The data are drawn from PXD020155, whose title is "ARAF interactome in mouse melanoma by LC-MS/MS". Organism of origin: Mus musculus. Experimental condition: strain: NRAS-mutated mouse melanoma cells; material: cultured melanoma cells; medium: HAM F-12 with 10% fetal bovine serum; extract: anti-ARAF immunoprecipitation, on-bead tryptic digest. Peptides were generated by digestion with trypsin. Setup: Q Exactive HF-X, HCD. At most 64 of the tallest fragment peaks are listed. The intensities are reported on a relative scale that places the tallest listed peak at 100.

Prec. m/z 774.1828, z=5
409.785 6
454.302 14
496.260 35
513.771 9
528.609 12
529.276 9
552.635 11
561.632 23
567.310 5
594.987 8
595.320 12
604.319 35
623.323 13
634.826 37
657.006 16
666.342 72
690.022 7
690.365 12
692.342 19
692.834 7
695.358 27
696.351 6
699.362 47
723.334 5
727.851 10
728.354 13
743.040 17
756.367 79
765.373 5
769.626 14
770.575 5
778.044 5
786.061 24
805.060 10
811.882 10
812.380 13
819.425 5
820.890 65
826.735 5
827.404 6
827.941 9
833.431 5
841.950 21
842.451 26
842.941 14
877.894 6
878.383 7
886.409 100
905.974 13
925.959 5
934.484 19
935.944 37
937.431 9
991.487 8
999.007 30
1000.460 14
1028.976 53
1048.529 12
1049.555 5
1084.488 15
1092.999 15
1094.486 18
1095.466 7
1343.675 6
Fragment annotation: b12^3 at 496.260, y10^2 at 513.771, b13^3 at 528.609, b14^3 at 561.632, b15^3 at 604.319, b16^3 at 623.323, y12^2 at 634.826, b17^3 at 666.342, y13^2 at 692.342, b11^2 at 695.358, b18^3 at 699.362, y14^2 at 727.851, y14^2 13C at 728.354, b19^3 at 743.040, y15^2 at 756.367, precursor-H2O^5 at 770.575, b20^3 at 786.061, b21^3 at 805.060, y16-H2O^2 at 811.882, y16-NH3^2 at 812.380, y16^2 at 820.890, y24^3 at 826.735, b14-NH3^2 at 833.431, b14^2 at 841.950, b14^2 13C at 842.451, y17-NH3^2 at 877.894, y17^2 at 886.409, b15^2 at 905.974, b16-NH3^2 at 925.959, b16^2 at 934.484, y18^2 at 935.944, b17^2 at 999.007, y19^2 at 1000.460, y20^2 at 1028.976, b18^2 at 1048.529, y21-NH3^2 at 1084.488, y21^2 at 1092.999
Rank 1: RPYARRPQYSNPPVQGEVMEGADNQGAGEQGRPVR (confidence 90%)
PTMs: none
Elemental formula: C162H256N56O53S
Calculated monoisotopic mass: 3865.8779 Da
Precursor mass error: -0.1 ppm
Explained intensity: 80%
Backbone bonds with an ion: 14 of 34
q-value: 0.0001
From protein: Y-box-binding protein 1 (Ybx1, P62960)
Organism: Mus musculus